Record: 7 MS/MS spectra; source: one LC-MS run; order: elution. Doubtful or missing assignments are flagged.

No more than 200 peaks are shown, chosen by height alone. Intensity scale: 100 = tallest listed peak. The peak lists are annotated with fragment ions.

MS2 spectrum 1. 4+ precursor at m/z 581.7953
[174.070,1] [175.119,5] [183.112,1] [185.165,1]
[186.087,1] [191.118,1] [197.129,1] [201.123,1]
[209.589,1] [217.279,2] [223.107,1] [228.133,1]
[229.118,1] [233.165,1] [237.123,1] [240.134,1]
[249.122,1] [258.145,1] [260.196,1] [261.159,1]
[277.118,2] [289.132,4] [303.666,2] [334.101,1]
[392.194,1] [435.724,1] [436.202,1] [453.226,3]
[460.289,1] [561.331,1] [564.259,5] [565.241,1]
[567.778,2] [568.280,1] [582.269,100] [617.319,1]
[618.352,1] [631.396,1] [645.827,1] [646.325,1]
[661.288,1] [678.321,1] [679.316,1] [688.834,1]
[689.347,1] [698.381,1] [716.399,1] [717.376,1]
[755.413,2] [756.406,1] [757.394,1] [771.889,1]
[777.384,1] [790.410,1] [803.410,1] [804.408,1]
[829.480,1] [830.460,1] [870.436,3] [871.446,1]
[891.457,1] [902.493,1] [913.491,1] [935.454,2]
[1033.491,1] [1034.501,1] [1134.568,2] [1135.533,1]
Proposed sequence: not identified

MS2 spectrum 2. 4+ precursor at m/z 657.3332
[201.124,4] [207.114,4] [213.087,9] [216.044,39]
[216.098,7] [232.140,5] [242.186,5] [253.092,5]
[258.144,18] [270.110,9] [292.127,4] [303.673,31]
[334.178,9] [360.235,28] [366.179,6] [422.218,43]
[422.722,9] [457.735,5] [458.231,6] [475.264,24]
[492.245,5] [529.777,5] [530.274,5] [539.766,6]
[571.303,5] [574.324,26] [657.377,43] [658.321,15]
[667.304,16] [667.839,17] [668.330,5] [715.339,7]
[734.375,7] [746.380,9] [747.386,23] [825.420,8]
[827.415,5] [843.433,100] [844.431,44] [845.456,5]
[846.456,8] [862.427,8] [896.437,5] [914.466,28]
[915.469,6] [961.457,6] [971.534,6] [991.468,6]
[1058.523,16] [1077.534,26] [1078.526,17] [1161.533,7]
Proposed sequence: no confident match

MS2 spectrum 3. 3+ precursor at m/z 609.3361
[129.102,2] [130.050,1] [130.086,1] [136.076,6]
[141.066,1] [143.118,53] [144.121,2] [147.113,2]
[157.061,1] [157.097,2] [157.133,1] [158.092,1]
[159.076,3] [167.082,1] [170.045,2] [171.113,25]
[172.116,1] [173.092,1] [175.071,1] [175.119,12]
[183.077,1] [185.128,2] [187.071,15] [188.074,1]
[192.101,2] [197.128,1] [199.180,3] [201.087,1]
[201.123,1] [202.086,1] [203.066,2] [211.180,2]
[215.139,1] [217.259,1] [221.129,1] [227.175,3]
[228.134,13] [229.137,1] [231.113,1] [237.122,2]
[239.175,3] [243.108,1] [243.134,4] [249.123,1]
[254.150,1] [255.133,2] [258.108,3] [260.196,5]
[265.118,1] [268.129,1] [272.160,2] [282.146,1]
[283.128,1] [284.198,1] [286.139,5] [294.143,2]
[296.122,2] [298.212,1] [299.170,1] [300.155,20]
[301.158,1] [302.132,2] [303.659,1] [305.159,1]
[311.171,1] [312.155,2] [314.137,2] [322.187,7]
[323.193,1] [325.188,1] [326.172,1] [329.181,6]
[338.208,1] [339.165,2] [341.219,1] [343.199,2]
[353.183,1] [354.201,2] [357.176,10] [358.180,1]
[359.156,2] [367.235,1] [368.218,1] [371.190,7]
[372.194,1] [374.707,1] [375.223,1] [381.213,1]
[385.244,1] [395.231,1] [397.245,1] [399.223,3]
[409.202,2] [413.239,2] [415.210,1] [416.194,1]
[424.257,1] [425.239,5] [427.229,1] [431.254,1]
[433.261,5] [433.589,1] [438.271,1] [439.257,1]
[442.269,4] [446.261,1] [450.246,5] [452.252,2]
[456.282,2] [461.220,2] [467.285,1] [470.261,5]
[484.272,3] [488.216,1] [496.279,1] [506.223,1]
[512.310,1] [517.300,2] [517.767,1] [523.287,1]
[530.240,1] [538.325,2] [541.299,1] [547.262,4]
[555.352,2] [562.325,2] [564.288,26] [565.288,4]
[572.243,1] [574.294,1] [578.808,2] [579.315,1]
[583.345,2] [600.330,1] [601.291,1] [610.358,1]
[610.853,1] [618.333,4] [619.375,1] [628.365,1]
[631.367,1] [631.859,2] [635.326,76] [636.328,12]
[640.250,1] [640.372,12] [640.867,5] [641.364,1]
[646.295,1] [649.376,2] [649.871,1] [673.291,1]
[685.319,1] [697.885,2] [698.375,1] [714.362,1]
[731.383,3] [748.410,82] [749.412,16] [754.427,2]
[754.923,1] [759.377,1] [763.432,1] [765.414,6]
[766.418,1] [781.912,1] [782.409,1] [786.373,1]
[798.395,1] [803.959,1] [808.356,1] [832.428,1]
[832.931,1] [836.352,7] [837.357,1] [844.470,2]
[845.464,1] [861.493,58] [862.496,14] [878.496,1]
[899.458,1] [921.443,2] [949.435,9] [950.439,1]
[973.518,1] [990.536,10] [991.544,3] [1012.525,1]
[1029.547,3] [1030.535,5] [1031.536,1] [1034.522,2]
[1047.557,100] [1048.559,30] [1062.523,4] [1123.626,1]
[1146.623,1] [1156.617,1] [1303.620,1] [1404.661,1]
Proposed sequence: none found
Several fragments fit a peptide of similar m/z: YTNDRGELIFTAADIK/3 at m/z 609.65, with y1 147.113, y2 260.196, b2 265.118, y3 375.223, y4 446.261, y5 517.300, y7 765.414, b7 836.352, y8 878.496, b8 949.435, b9 1062.523

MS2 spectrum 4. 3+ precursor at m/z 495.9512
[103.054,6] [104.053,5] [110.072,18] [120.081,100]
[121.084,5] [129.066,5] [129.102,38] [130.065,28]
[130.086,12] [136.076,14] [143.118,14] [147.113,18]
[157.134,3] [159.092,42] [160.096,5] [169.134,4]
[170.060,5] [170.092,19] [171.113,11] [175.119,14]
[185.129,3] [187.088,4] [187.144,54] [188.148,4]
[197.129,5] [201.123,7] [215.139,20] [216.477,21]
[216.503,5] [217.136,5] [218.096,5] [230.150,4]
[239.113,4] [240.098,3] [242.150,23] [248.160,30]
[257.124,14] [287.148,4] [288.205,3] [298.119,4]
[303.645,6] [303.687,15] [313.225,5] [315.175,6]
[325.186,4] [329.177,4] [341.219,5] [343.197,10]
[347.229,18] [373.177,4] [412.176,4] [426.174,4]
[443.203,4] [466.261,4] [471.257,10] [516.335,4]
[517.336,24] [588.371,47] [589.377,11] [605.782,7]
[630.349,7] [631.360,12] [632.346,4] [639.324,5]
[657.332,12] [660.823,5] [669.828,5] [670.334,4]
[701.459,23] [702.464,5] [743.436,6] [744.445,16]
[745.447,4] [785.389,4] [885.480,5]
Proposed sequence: no peptide assigned

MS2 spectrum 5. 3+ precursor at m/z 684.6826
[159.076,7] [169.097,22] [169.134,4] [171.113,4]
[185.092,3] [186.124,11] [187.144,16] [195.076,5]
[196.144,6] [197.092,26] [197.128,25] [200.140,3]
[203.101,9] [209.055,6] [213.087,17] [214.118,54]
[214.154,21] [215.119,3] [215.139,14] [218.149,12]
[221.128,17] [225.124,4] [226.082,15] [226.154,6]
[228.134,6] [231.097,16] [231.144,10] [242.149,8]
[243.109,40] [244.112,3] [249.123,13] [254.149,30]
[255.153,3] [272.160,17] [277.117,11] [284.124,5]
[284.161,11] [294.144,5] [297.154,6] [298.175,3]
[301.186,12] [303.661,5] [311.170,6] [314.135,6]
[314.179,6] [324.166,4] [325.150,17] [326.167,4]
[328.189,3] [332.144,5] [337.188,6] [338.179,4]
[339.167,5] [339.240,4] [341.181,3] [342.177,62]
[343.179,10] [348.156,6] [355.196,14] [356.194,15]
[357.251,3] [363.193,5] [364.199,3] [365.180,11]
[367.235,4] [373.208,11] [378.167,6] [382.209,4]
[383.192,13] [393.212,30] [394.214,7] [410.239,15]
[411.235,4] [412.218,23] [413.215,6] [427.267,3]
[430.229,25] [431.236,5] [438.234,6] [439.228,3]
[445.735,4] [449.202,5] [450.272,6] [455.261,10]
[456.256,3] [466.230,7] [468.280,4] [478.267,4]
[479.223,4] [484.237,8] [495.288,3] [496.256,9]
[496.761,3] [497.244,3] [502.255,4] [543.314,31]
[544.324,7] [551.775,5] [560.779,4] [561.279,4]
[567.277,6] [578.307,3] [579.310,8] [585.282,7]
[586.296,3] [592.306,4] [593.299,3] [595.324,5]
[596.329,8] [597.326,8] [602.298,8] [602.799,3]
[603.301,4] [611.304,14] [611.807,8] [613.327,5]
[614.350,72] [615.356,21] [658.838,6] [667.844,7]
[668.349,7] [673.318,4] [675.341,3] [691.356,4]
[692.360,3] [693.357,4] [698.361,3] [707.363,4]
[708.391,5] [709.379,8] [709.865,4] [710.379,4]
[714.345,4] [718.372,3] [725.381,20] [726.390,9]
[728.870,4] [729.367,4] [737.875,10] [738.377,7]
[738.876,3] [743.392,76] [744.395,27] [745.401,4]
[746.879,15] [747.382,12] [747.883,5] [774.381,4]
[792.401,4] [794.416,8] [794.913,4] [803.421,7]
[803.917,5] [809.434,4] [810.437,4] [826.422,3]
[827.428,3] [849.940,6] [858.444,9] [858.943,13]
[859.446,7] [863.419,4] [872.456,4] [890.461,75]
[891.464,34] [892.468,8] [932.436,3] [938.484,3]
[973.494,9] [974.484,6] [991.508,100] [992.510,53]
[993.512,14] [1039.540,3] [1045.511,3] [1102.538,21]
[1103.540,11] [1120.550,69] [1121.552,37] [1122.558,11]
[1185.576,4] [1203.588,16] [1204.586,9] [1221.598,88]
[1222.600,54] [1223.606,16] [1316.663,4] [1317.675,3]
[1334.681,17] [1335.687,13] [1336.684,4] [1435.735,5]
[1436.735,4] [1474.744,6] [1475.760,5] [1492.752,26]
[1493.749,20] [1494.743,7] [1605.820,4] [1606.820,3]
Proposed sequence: no peptide assigned

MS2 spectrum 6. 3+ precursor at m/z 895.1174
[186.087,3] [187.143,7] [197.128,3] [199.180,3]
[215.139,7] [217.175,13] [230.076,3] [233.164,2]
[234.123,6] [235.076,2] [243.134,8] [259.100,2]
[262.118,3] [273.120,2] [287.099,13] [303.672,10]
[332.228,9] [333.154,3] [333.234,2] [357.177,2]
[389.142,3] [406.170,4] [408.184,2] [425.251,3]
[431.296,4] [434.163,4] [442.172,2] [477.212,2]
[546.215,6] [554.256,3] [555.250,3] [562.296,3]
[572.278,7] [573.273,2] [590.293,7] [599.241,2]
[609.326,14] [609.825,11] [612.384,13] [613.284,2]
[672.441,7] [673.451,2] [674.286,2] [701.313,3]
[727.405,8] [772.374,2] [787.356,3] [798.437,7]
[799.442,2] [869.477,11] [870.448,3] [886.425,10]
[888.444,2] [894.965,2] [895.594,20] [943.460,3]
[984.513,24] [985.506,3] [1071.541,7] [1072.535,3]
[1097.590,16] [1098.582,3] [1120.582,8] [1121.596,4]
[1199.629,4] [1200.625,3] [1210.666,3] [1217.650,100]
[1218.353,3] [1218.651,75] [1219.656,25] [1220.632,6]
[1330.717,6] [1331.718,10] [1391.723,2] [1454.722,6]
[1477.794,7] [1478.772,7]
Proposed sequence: unknown

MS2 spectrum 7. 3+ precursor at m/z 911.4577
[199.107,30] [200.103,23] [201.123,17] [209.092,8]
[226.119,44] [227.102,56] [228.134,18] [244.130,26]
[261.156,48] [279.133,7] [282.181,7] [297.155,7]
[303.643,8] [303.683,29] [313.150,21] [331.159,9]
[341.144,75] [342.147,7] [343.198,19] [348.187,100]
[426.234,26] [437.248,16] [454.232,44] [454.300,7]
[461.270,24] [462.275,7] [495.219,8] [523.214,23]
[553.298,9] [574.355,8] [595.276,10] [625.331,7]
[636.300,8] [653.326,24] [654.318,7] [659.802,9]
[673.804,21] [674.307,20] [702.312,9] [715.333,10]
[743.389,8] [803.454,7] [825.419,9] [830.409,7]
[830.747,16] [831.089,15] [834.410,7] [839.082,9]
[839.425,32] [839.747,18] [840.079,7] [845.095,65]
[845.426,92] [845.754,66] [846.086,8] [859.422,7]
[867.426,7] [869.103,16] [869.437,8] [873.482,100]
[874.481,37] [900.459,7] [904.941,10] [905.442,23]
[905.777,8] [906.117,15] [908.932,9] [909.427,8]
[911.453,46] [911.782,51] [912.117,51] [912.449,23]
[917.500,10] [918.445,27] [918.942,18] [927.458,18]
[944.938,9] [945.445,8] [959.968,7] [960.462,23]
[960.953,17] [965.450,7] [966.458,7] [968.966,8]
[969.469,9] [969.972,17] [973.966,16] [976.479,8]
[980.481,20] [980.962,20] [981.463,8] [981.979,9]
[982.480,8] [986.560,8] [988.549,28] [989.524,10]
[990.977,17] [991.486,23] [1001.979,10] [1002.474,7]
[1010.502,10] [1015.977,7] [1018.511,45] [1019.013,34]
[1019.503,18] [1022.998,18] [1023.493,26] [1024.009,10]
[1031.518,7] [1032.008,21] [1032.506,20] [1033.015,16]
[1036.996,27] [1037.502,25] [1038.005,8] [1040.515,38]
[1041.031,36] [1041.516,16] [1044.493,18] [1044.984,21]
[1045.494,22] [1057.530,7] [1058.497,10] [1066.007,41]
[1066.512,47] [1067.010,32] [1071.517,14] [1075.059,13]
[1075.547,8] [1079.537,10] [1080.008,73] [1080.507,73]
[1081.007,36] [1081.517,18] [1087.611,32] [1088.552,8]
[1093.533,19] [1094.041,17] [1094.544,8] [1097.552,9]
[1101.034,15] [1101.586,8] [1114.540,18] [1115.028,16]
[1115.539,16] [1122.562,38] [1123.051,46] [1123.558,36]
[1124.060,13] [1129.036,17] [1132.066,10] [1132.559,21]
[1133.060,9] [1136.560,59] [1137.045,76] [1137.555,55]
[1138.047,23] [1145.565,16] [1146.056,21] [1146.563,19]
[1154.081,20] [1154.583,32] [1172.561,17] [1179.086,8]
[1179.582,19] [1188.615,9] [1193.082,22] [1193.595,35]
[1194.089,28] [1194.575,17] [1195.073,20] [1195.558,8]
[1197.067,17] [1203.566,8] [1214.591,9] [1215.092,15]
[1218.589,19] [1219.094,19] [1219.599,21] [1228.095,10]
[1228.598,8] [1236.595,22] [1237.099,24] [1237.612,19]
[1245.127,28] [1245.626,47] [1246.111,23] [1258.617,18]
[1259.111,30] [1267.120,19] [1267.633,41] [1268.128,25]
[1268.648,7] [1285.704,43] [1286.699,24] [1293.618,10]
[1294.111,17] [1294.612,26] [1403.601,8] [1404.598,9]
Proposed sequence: none found

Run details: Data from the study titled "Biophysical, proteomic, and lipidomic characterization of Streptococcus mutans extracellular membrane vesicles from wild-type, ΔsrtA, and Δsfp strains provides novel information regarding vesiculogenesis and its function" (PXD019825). Organism of origin: Streptococcus mutans serotype C. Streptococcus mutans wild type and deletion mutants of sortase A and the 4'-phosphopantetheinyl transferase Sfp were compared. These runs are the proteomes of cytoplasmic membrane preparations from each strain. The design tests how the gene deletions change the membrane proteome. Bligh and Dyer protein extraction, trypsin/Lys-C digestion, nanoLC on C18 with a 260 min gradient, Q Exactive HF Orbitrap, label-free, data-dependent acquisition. Protease: trypsin. Instrument of acquisition: Q Exactive HF.